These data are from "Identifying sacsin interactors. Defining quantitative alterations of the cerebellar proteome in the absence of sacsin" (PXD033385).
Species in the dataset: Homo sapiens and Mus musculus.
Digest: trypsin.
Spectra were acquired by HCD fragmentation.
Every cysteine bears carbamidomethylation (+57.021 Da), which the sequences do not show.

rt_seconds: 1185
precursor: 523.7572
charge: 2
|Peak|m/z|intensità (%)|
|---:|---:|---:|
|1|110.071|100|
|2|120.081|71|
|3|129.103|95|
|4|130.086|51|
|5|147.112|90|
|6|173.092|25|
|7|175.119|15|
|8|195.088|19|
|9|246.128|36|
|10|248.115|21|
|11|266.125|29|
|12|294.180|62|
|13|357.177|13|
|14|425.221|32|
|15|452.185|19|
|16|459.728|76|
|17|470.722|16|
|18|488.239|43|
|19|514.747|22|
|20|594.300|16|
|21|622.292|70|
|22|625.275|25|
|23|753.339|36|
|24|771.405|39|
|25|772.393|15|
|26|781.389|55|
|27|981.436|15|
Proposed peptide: AGHGEAVMFK (confident)
Mods: none; Elemental formula: C46H71N13O13S; Calculated monoisotopic mass: 1045.5015 Da; Mass error: -1.6 ppm; Bond coverage: 7 of 9; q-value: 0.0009; Source protein: Protein-arginine deiminase type-2 (Padi2, Q08642); Residues whose order the peaks leave open: G4-E5, A6-V7
Peak assignments: {"Imm-H": 110.071, "y1-H2O": 129.103, "y1": 147.112, "y8++": 459.728, "Imm-F": 120.081, "b7": 622.292, "y2": 294.180, "y7": 781.389, "y1-NH3": 130.086, "y9++": 488.239, "b8": 753.339, "y3": 425.221, "b3": 266.125, "prec-H2O++": 514.747, "b3-H2O": 248.115, "internal GH": 195.088, "b5": 452.185, "a7": 594.300, "internal GEAV": 357.177}